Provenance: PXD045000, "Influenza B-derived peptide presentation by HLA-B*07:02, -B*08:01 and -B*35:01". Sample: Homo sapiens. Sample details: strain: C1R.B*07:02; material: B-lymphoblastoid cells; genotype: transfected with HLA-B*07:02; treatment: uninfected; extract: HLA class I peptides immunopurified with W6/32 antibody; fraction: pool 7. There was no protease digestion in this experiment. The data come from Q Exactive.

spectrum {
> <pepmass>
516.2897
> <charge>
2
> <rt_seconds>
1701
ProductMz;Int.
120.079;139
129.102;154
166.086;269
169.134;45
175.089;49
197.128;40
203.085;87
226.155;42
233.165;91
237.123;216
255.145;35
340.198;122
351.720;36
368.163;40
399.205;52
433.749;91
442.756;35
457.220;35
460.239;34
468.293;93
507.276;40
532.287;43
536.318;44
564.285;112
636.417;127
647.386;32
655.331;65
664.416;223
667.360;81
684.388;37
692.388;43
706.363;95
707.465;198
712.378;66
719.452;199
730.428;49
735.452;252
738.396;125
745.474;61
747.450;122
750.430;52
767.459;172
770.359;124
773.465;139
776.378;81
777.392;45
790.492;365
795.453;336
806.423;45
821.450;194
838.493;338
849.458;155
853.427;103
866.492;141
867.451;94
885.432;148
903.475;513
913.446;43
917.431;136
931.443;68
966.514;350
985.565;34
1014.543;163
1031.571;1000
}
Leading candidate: KPNKPVMAF
Confidence: near certain
Close rivals: none
Mods: none
Molecular formula: C48H78N12O11S
Calculated mass: 1030.5634 Da
Error: +1.4 ppm
Matched intensity: 51%
Cleavages seen: 7 of 8
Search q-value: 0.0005
Protein: Small integral membrane protein 8 (SMIM8, Q96KF7)
Protein positions: 44-52
Residues the ladder does not order: P5-V6
Annotated peaks: 120.079 (imm(F)); 166.086 (y1+); 226.155 (b2+); 237.123 (y2+); 340.198 (b3+); 368.163 (y3+); 399.205 (int(PVMA)); 433.749 (b8++); 468.293 (b4+); 536.318 (int(PNKPV)); 564.285 (y5+); 636.417 (a6+); 647.386 (b6-NH3+); 664.416 (b6+); 667.360 (int(PNKPVM)); 767.459 (a7+); 795.453 (b7+); 806.423 (y7+); 838.493 (a8+); 849.458 (b8-NH3+); 866.492 (b8+); 903.475 (y8+); 1031.571 (precursor+)